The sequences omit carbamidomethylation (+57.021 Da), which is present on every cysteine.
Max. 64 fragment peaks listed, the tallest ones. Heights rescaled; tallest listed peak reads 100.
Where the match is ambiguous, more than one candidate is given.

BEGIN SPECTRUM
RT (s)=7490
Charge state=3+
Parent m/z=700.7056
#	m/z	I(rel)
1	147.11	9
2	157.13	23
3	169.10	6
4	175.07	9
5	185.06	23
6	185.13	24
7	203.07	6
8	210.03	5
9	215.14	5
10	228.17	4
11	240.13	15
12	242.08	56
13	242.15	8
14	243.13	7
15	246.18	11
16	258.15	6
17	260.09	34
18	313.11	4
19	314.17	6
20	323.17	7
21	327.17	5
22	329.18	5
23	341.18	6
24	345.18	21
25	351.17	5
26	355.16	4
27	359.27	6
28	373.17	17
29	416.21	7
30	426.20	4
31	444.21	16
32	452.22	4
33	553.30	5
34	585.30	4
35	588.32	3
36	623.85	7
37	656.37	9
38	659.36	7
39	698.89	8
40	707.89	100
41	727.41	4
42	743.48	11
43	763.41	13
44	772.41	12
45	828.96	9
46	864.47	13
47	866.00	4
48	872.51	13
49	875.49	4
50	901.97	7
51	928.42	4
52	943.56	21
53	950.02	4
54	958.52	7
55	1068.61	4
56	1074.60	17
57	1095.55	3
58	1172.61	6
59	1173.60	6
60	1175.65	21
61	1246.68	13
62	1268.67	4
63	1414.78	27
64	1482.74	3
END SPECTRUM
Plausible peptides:
1. DSGLAIEPAATMAEGAQKIVK 0.99
PTMs: none
Calculated mass: 2099.0933 Da
Error: +0.8 ppm
Matched intensity: 86%
Organism: Staphylococcus aureus
Peak identities: 147.11 (y1); 157.13 (int LA-CO); 169.10 (int PA); 175.07 (a2); 185.06 (b2-H2O); 185.13 (int LA); 203.07 (b2); 215.14 (int IE-CO); 228.17 (y2-H2O); 240.13 (int PAA); 242.08 (b3-H2O); 242.15 (int GLA); 243.13 (int IE); 246.18 (y2); 258.15 (int SGL); 260.09 (b3); 314.17 (int AIE); 329.18 (int SGLA); 341.18 (int PAAT); 345.18 (a4); 355.16 (b4-H2O); 359.27 (y3); 373.17 (b4); 416.21 (a5); 426.20 (b5-H2O); 444.21 (b5); 588.32 (y11++); 623.85 (y12++); 659.36 (y13++); 698.89 (y14-H2O++); 707.89 (y14++); 743.48 (y7); 763.41 (y15-H2O++); 772.41 (y15++); 828.96 (y16++); 864.47 (y17++); 872.51 (y8); 943.56 (y9); 1074.60 (y10); 1175.65 (y11); 1246.68 (y12); 1414.78 (y14)

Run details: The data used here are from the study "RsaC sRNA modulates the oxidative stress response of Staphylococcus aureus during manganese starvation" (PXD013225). The biological source of the sample is Staphylococcus aureus. Recorded for this sample: material: cytoplasmic proteins; method: label-free nanoLC-MS/MS. Proteins were digested with trypsin.